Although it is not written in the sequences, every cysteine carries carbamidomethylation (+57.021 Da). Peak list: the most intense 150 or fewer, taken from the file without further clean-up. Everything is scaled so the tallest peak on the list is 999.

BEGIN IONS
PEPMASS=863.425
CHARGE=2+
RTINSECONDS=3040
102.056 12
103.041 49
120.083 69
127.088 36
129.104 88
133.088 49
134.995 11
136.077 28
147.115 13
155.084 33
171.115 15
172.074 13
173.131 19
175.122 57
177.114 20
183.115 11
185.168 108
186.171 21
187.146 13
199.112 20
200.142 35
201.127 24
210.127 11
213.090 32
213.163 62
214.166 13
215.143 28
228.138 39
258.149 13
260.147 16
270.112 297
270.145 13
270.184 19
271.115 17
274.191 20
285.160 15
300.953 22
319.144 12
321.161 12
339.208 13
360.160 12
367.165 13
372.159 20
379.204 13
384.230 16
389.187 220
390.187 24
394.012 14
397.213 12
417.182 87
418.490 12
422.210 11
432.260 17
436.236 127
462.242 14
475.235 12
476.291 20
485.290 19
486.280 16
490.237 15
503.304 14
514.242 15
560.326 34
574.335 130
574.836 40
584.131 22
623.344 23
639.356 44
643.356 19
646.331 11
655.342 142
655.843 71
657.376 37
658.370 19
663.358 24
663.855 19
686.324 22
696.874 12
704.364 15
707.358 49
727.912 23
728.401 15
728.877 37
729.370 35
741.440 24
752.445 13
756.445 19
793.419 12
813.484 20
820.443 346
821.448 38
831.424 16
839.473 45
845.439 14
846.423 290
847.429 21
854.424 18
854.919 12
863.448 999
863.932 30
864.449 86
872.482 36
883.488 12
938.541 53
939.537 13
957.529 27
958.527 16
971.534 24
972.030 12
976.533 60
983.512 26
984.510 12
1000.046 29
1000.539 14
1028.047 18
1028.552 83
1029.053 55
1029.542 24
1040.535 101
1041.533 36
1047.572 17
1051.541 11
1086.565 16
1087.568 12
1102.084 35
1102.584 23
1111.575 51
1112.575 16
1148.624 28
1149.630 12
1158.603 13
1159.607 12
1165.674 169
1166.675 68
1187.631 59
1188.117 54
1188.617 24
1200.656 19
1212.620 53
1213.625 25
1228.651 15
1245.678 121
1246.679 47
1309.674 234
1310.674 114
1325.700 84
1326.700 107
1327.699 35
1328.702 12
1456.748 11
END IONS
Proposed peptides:
  GPDFPTAGYIM(ox)GASGIR (0.90)
PTMs: oxidation on M11 | Share of listed intensity explained: 39% | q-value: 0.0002 | Species: Brochothrix thermosphacta | Precursor neutral mass: 1724.835 Da
Matched peaks: immonium F at 120.083, a2 at 127.088, immonium Y at 136.077, b2 at 155.084, y1 at 175.122, int(SGI) at 258.149, b3 at 270.112, b3 isotope at 271.115, int(PDF) at 360.160, a4 at 389.187, a4 isotope at 390.187, b4 at 417.182, y4 at 432.260, y5-H2O at 485.290, int(PTAGY) at 490.237, y5 at 503.304, b5 at 514.242, y6 at 560.326, y13-CH4SO(2+) at 623.344, y13-H2O(2+) at 646.331, y13(2+) at 655.342, y13(2+) isotope at 655.843, b7 at 686.324, y14-CH4SO(2+) at 696.874, y7 at 707.358, y14(2+) at 728.877, y8-CH4SO at 756.445, y8 at 820.443, y8 isotope at 821.448, parent-CH4SO(2+) at 831.424, parent-H2O(2+) at 854.424, parent-H2O(2+) isotope at 854.919, y10-CH4SO at 976.533, y9 at 983.512, y9 isotope at 984.510, y10 at 1040.535, y10 isotope at 1041.533, y11-CH4SO at 1047.572, y11 at 1111.575, y11 isotope at 1112.575, y12-CH4SO at 1148.624, y12-CH4SO isotope at 1149.630, y12 at 1212.620, y12 isotope at 1213.625, y13-CH4SO at 1245.678, y13-CH4SO isotope at 1246.679, y13 at 1309.674, y13 isotope at 1310.674, y14 at 1456.748

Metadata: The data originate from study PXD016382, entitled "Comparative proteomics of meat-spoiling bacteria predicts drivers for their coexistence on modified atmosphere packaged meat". Conditions of this sample: material: bacterial cells; medium: meat simulation medium; time: exponential growth phase. Protease: trypsin. Instrument used: Q Exactive HF-X. Fragmentation used: HCD.